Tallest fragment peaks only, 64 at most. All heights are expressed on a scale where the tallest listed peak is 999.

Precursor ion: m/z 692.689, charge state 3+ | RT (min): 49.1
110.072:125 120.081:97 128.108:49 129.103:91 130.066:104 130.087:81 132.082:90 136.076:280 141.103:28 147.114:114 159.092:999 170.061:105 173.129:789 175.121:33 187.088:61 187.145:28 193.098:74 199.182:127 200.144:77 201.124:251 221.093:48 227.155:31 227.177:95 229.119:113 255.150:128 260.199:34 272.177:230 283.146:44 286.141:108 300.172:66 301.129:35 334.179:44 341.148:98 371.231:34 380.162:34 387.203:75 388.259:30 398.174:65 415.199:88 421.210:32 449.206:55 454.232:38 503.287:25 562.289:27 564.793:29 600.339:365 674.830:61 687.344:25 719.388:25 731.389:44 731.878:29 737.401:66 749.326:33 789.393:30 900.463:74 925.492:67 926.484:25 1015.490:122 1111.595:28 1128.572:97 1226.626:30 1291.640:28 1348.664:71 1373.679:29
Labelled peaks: imm. H 110.072; y1-H2O 129.103; y1-NH3 130.087; imm. Y 136.076; y1 147.114; imm. W 159.092; a2 173.129; int. GY-CO 193.098; b2 201.124; int. GY 221.093; int. LD 229.119; y2 260.199; int. IW-CO 272.177; int. DLG 286.141; int. IW 300.172; int. YH 301.129; int. LGY 334.179; int. PDQ 341.148; y3-NH3 371.231; b3 387.203; y3 388.259; int. WLD 415.199; int. DLGY 449.206; int. PDQI 454.232; y4 503.287; y9^2 564.793; y5 600.339; y11^2 674.830; y6-H2O 719.388; y6 737.401; y7 900.463; y8 1015.490; y9 1128.572; y10 1291.640; y11 1348.664
Top hit: SIWLDLGYIDYHPDQIK, firm, 99%
Monoisotopic mass: 2075.0364 Da; Explained intensity: 75%; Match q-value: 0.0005

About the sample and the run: The digest was prepared with trypsin. The measurements used Q Exactive HF as the mass spectrometer and HCD for fragmentation.